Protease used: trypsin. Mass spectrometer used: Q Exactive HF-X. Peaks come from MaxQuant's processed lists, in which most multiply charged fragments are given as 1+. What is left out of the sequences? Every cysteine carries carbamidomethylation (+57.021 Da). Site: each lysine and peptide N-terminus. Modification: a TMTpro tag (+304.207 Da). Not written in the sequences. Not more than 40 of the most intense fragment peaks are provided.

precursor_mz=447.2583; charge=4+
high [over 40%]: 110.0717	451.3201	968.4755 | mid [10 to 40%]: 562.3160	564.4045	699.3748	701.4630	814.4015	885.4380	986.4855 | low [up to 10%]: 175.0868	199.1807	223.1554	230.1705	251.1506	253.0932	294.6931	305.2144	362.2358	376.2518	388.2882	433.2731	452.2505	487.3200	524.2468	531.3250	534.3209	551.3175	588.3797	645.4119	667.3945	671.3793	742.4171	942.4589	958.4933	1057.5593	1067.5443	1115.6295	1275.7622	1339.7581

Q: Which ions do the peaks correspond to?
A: y1 +K = 451.3201; y2 +L = 564.4045; y3 +H = 701.4630; b1 +A = 376.2518; b2 +G = 433.2731; b3 +E = 562.3160; b4 +H = 699.3748; b5 +D = 814.4015; b6 +A = 885.4380; b7 +T = 986.4855; b7-18 = 968.4755; b8-18 = 1067.5443; a3 = 534.3209; a4 = 671.3793; a7 = 958.4933; int. HL-28 = 223.1554; int. HL = 251.1506; int. HD = 253.0932; H immonium = 110.0717; intact tag = 305.2144

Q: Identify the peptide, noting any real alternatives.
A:
1) AGEHDATVHLK (confidence 99%)

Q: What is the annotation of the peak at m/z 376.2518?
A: The peak at m/z 376.2518 is assigned to b1, which represents the first residue (A), charge 1+.

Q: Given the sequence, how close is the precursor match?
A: Using the theoretical m/z of 447.2580, one obtains an error of +0.6 ppm.